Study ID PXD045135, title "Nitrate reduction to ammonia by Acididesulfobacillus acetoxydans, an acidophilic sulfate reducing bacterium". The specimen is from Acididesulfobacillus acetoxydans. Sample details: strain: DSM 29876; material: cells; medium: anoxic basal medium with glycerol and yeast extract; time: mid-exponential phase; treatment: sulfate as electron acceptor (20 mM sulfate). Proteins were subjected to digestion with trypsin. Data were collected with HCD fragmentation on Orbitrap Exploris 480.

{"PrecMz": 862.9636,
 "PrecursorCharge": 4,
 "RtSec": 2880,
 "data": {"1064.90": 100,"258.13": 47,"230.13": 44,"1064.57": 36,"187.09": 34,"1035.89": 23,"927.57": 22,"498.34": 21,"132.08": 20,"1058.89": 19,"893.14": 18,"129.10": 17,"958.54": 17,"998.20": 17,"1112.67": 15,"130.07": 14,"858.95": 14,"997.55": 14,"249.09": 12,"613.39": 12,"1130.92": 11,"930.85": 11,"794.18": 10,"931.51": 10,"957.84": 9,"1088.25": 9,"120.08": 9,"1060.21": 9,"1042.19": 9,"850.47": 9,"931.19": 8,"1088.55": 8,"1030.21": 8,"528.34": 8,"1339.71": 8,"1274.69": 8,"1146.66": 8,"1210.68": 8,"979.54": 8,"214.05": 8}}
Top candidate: AWSNSNLQQEFTKAIENFDIGKTNTIPLIR (confidence 0.90)
Mods: none | Monoisotopic mass: 3447.7787 Da | Explained intensity: 50% | Bonds covered: 9 of 29 | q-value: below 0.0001 | Protein's organism: Acididesulfobacillus acetoxydans | Measured neutral mass: 3447.825 Da | Stretches of unproven order: A1-W2, S3-N4, S5-Q8, E10-D19, T23-I26, P27-R30
Fragment assignments:
m/z 498.34: y_4
m/z 927.57: y_8
m/z 528.34: y_9^2
m/z 1112.67: y_10
m/z 613.39: y_11^2
m/z 1210.68: y_21^2
m/z 1274.69: y_22^2
m/z 997.55: y_26^3
m/z 1064.57: y_28^3
m/z 258.13: b_2
m/z 230.13: a_2
m/z 120.08: immonium F
m/z 1064.90: y_28^3 M+1